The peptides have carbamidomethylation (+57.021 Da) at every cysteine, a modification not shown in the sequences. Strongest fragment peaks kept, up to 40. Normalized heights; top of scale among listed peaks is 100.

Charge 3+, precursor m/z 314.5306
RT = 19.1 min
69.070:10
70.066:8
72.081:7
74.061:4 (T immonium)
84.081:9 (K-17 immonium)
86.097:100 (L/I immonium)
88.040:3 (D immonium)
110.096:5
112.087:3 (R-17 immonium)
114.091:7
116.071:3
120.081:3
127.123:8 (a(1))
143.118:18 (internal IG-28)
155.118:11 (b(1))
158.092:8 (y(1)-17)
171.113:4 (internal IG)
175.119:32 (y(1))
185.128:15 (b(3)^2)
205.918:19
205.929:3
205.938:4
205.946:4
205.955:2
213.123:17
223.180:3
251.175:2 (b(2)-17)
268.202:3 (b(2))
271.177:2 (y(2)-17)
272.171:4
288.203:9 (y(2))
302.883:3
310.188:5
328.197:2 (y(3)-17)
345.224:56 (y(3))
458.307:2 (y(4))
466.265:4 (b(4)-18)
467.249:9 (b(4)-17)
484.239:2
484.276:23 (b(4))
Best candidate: [+26.0157]-KLTDIGIR
Estimated probability: 90%
Other candidates: -
Modifications: an acetaldehyde adduct on the N-terminus
Error: -0.6 ppm
Source protein: Long-chain specific acyl-CoA dehydrogenase, mitochondrial (Acadl, A0A0R4J083)
Position in protein: 43-50
Protein's organism: Mus musculus

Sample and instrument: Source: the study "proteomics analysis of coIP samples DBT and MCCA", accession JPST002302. Sampled organism(s): Mus musculus. Conditions of this sample: genotype: wild type; treatment: IgG control pull-down. Protease: trypsin. The instrument in this experiment was Q Exactive; ions were fragmented by HCD.